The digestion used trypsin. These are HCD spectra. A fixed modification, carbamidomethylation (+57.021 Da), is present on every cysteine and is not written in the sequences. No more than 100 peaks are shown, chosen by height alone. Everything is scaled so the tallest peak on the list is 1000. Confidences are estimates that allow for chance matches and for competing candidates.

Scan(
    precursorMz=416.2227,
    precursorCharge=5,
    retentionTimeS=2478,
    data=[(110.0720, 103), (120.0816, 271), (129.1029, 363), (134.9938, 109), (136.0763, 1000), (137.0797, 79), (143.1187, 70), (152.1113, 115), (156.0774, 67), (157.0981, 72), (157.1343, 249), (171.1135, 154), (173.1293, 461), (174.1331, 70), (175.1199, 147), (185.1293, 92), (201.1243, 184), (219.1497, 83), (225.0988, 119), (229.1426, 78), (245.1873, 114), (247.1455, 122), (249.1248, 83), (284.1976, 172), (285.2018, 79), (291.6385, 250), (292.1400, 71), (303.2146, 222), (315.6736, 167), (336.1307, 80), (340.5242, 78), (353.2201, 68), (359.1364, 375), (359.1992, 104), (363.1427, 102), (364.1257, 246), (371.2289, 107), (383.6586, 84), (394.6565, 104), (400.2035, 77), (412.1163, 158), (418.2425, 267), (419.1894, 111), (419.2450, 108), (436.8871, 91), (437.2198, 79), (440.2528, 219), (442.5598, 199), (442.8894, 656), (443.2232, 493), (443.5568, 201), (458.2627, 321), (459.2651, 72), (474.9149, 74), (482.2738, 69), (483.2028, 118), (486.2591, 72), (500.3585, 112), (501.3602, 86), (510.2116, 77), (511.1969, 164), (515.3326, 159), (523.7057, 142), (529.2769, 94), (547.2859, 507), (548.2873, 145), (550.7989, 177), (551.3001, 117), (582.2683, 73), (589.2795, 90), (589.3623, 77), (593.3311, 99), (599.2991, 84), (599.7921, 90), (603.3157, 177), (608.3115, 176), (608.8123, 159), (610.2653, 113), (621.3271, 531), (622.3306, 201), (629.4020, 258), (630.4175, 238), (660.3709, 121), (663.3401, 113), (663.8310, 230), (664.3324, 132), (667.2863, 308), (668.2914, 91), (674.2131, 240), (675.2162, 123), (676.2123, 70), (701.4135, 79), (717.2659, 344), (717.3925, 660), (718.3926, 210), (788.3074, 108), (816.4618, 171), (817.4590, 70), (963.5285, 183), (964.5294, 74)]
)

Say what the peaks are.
[(303.2146, "y2 +RK"), (152.1113, "y2++"), (418.2425, "y3 +D"), (547.2859, "y4 +E"), (660.3709, "y5 +L"), (717.3925, "y6 +G"), (359.1992, "y6++"), (816.4618, "y7 +V"), (963.5285, "y8 +F"), (482.2738, "y8++"), (550.7989, "y9++ +H"), (608.3115, "y10++ +N[Deamidated]"), (486.2591, "y12+++ +LQ"), (371.2289, "b3 +KLE"), (458.2627, "b4 +S"), (621.3271, "b5 +Y"), (129.1029, "y1-H2O"), (529.2769, "y4-H2O"), (663.3401, "y11-H2O++"), (663.8310, "y11-NH3++"), (353.2201, "b3-H2O"), (440.2528, "b4-H2O"), (603.3157, "b5-H2O"), (593.3311, "a5"), (143.1187, "int GL-CO"), (157.0981, "int VG"), (171.1135, "int GL"), (219.1497, "int FV-CO"), (247.1455, "int FV"), (110.0720, "imm H"), (120.0816, "imm F"), (136.0763, "imm Y"), (137.0797, "imm Y isotope"), (419.2450, "y3 isotope"), (459.2651, "b4 isotope"), (548.2873, "y4 isotope"), (551.3001, "y9++ isotope"), (608.8123, "y10++ isotope"), (622.3306, "b5 isotope"), (664.3324, "y11-NH3++ isotope"), (718.3926, "y6 isotope"), (817.4590, "y7 isotope"), (964.5294, "y8 isotope")]

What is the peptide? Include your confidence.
{"KLESYLQN[Deamidated]HFVGLEDRK": 0.95}

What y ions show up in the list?
y2, y3, y4, y5, y6, y7, y8, y9, y10 and y12.

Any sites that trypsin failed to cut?
2 in total, after K1 and R16.